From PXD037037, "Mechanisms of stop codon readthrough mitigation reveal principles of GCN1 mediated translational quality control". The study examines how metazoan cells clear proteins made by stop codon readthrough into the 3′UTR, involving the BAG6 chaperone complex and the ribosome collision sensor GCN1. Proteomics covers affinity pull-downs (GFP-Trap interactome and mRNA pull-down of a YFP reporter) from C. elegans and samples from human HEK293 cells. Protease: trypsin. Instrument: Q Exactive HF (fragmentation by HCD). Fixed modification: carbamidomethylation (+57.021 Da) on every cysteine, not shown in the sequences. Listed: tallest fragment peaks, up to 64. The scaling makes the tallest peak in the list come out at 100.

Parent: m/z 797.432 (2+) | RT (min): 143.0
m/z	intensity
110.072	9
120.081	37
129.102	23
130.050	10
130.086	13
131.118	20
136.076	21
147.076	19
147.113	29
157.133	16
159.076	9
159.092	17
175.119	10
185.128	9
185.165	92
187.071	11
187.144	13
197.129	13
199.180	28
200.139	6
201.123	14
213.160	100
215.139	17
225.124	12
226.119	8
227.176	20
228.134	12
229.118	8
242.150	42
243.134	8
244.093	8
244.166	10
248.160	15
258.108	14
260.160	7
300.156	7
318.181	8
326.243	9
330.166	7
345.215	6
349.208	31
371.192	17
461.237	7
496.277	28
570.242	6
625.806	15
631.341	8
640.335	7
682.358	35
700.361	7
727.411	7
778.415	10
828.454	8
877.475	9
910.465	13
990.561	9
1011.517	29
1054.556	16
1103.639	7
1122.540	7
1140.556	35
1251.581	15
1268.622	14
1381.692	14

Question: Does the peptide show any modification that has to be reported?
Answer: No, nothing to report.

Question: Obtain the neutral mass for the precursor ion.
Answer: Take the m/z, subtract 1.00728, multiply what remains by 2, and you get 1592.849 Da.

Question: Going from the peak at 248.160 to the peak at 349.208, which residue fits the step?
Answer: The observed gap, 101.048, agrees with the residue mass of threonine (T), 101.048.

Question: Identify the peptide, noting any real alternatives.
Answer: VLLQETLDWFTTK 0.99

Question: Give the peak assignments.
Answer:
m/z 120.081: F immonium
m/z 129.102: y1-H2O
m/z 130.086: y1-NH3
m/z 147.113: y1
m/z 159.092: W immonium
m/z 185.165: a2
m/z 187.144: int(TL-CO)
m/z 197.129: int(TL-H2O)
m/z 199.180: int(LL-CO)
m/z 201.123: int(LD-CO)
m/z 213.160: b2
m/z 215.139: int(TL)
m/z 227.176: int(LL)
m/z 229.118: int(LD)
m/z 242.150: int(LQ)
m/z 248.160: y2
m/z 258.108: int(QE)
m/z 326.243: b3
m/z 330.166: int(TLD)
m/z 349.208: y3
m/z 371.192: int(LQE)
m/z 496.277: y4
m/z 625.806: y10-H2O++
m/z 682.358: y5
m/z 910.465: y7
m/z 1011.517: y8
m/z 1122.540: y9-H2O
m/z 1140.556: y9
m/z 1251.581: y10-NH3
m/z 1268.622: y10
m/z 1381.692: y11

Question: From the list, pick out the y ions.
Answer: y1, y2, y3, y4, y5, y7, y8, y9, y10 and y11.

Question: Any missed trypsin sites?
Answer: Zero missed sites.

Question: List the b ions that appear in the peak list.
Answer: b2 and b3.

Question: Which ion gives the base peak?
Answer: The peak at m/z 213.160 is b2: the first 2 residues (VL), charge 1+.